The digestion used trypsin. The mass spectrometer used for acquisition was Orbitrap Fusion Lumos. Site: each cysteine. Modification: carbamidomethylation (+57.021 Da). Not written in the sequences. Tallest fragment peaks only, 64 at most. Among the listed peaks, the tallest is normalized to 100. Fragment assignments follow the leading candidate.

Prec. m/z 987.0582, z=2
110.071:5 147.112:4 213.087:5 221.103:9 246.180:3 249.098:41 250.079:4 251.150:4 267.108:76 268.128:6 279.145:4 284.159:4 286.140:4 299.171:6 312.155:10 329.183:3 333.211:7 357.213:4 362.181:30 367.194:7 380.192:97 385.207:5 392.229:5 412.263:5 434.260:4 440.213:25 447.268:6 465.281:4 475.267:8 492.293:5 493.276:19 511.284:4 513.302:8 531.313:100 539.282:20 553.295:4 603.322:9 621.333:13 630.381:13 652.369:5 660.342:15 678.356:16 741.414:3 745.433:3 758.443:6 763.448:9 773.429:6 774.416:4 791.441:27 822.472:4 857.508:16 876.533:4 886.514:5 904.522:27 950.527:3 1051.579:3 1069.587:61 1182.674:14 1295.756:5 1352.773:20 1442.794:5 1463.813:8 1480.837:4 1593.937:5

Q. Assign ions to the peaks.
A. 147.11 y1+; 246.18 y2+; 333.21 y3+; 434.26 y4+; 531.31 y5+; 630.38 y6+; 758.44 y7+; 857.51 y8+; 1069.59 y10+; 1182.67 y11+; 1295.76 y12+; 1352.77 y13+; 1480.84 y14+; 267.11 b2+; 380.19 b3+; 493.28 b4+; 621.33 b5+; 678.36 b6+; 791.44 b7+; 904.52 b8+; 1442.79 b13+; 513.30 y5-H2O+; 741.41 y7-NH3+; 1051.58 y10-H2O+; 1463.81 y14-NH3+; 249.10 b2-H2O+; 362.18 b3-H2O+; 475.27 b4-H2O+; 603.32 b5-H2O+; 660.34 b6-H2O+; 773.43 b7-H2O+; 774.42 b7-NH3+; 886.51 b8-H2O+; 465.28 a4+; 763.45 a7+; 876.53 a8+; 213.09 int. PD; 251.15 int. HL; 268.13 int. PTS-H2O; 286.14 int. PTS; 299.17 int. LQG; 312.16 int. PDV; 385.21 int. VPTS; 440.21 int. PDVQ; 492.29 int. HLLQ; 539.28 int. PDVQV; 110.07 imm H

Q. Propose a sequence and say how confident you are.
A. {"EHLLQGLLPDVQVPTSVK": "99%"}

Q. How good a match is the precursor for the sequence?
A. We calculate m/z 987.0569, so the error is +1.3 ppm.

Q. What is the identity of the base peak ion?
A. Peak m/z 531.313 -> y5+: the last 5 residues (PTSVK), charge 1+.

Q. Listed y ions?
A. y1, y2, y3, y4, y5, y6, y7, y8, y10, y11, y12, y13 and y14.